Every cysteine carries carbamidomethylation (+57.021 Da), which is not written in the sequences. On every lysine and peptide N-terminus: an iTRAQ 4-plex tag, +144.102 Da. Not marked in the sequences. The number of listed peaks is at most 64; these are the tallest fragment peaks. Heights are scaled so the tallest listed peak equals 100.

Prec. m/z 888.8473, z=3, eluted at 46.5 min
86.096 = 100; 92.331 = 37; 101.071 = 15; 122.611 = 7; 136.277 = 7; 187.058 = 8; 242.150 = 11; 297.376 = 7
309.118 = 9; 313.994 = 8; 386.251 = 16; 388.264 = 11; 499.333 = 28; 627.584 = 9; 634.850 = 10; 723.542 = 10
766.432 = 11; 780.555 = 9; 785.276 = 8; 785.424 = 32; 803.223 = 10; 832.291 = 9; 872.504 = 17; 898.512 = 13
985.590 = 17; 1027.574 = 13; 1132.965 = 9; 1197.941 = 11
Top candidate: LQLN[Deamidated]GNLQLELAQVLAQERPK
Estimated confidence: uncertain, 60%
Other possibilities: LQLNGN[Deamidated]LQLELAQVLAQERPK - outside chance, 25%; another sequence or form - outside chance, 15%
Fragment matches for the first candidate:
L/I immonium 86.096
Q immonium 101.071
internal QL 242.150
b2 386.251
y2 388.264
b3 499.333
b6 785.424
y6 872.504
b7 898.512
y7 985.590

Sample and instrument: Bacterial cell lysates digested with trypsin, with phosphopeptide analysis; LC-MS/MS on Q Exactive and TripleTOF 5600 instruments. Recorded for this sample: organism: Helicobacter pylori. The proteins had been digested by trypsin.